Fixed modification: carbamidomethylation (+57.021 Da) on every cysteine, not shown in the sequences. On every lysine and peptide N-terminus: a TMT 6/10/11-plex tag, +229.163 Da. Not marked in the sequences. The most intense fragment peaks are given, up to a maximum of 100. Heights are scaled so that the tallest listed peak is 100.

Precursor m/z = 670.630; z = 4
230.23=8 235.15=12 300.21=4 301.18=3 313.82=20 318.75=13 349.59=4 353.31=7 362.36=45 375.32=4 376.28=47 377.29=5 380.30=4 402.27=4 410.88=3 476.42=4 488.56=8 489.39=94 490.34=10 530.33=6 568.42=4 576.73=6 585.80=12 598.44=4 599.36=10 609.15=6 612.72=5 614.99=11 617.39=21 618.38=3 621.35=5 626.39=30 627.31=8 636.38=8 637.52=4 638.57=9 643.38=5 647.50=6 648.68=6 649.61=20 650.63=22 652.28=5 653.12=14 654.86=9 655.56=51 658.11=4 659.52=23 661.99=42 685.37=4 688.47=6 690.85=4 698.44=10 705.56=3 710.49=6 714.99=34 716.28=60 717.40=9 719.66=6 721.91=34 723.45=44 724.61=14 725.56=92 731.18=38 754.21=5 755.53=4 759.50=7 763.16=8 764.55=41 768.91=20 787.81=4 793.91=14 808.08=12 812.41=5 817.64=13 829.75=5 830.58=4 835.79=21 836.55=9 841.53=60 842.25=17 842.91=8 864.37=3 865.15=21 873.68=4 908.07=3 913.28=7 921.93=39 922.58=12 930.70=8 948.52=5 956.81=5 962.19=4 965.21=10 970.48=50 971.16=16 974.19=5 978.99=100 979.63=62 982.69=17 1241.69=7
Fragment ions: {"y3++": 313.82, "y4++": 362.36, "y1+": 376.28, "y1+ 13C": 377.29, "b2+": 402.27, "y2+": 489.39, "y2+ 13C": 490.34, "b3+": 530.33, "b7++": 585.80, "b4-H2O+": 599.36, "b4+ or y9-H2O++": 617.39, "y3+": 626.39, "y3+ 13C": 627.31, "b8++": 650.63, "y13+++": 655.56, "y10++": 690.85, "b5-H2O+": 698.44, "b9++": 714.99, "b5+": 716.28, "b5+ 13C": 717.40, "y4+": 723.45, "y4+ 13C": 724.61, "b16+++": 731.18, "b10++": 764.55, "b17+++": 768.91, "y17+++": 793.91, "b11++": 808.08, "b12++": 865.15, "b13++": 921.93, "b14++": 978.99, "y13++": 982.69}
Putative peptide: ATQSVPKEEVSNNNPHLK
Confidence in the match: firm
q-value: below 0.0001; Source protein: GrpE protein homolog 1, mitochondrial (Grpel1, P97576); Position in protein: 121-138; Observed mass: 2678.491 Da; Stretches of unproven order: S4-V5, P6-K7

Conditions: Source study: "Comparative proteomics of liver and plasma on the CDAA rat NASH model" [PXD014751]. Organism of origin: Rattus norvegicus. Recorded for this sample: strain: Han Wistar (RjHan:WI); time: 12 weeks on diet; diet: CDAA and CSAA animals mixed in one TMT plex. Protein digestion was performed with trypsin. Instrument and fragmentation method: Orbitrap Fusion Lumos, CID. Fragment tolerance: 0.5 m/z.